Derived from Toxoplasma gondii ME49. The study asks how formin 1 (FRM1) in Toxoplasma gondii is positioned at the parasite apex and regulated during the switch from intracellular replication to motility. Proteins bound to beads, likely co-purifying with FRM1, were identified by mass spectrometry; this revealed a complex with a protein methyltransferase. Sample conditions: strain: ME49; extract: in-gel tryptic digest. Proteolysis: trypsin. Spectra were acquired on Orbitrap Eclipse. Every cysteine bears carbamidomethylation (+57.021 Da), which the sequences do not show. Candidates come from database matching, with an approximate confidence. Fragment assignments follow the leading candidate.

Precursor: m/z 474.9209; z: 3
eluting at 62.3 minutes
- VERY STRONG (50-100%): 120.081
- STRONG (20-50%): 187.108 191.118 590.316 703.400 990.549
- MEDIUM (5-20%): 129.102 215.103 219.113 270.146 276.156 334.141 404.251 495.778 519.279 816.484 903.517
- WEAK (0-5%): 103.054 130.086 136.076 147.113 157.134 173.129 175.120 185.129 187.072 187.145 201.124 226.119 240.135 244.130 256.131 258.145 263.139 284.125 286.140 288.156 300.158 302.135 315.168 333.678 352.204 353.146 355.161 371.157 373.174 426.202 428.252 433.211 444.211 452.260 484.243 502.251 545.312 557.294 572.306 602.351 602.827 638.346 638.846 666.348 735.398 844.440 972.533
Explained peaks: 147.113 (y1 +K), 276.156 (y2 +E), 404.251 (y3 +K), 519.279 (y4 +D), 590.316 (y5 +A), 703.400 (y6 +L), 352.204 (y6^2), 816.484 (y7 +L), 903.517 (y8 +S), 452.260 (y8^2), 990.549 (y9 +S), 495.778 (y9^2), 545.312 (y10^2 +V), 602.827 (y11^2 +D), 638.346 (y12^2 +A), 219.113 (b2 +FA), 334.141 (b3 +D), 433.211 (b4 +V), 129.102 (y1-18), 130.086 (y1-17), 258.145 (y2-18), 502.251 (y4-17), 572.306 (y5-18), 972.533 (y9-18), 191.118 (a2), 157.134 (internal LA-28), 173.129 (internal SL-28), 185.129 (internal LA), 187.072 (internal AD), 187.108 (internal VS), 201.124 (internal SL), 215.103 (internal DV), 244.130 (internal DK), 270.146 (internal SSL-18), 284.125 (internal DVS-18), 286.140 (internal ADV), 288.156 (internal SSL), 300.158 (internal LAD), 302.135 (internal DVS), 315.168 (internal ADK), 355.161 (internal DKE-18), 373.174 (internal DKE), 428.252 (internal LADK), 444.211 (internal ADKE), 120.081 (immonium F), 638.846 (y12^2 13C)
Interpretation: FADVSSLLADKEK
Probability: 0.99
Also possible: none
Modifications: none
Molecular formula: C63H103N15O22
Mass error: +0.5 ppm
Intensity explained: 89%
Cleavages seen: 12 of 12
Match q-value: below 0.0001
Observed mass: 1421.741 Da
Residues the ladder does not order: none